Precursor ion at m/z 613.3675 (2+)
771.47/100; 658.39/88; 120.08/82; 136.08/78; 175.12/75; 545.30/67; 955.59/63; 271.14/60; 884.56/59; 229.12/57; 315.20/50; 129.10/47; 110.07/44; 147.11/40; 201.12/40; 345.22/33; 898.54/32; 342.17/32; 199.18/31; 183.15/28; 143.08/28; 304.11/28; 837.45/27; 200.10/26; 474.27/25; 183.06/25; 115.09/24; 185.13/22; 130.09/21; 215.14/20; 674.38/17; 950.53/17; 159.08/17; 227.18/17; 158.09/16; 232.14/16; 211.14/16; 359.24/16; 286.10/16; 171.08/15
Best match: AAQALLLAELGR
Assignment confidence: near certain, 99%
Chemical formula: C54H96N16O16; Precursor error: +1.2 ppm; Backbone bonds with an ion: 10 of 11; Precursor neutral mass: 1224.720 Da; Termini: one end was not made by the enzyme; Residues whose order the peaks leave open: none
Peak assignments: 115.09 -> a2, 143.08 -> b2, 158.09 -> y1-NH3, 175.12 -> y1, 185.13 -> internal-AL, 199.18 -> internal-LL-CO, 200.10 -> internal-AQ, 227.18 -> internal-LL, 232.14 -> y2, 271.14 -> b3, 342.17 -> b4, 345.22 -> y3, 474.27 -> y4, 545.30 -> y5, 658.39 -> y6, 771.47 -> y7, 884.56 -> y8, 955.59 -> y9

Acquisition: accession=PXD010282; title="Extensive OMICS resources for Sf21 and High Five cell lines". Species listed for the study: Spodoptera frugiperda and Trichoplusia ni. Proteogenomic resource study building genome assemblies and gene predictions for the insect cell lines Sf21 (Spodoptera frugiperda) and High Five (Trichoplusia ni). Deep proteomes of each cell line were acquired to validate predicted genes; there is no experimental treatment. Experimental condition: strain: Sf21; material: cells; extract: tryptic peptides, high pH reversed-phase prefractionated; method: MaxQuant Andromeda peak list, HCD FTMS. Proteolysis: trypsin. Processing: isotope clusters collapsed and converted to charge 1; other peaks left as measured.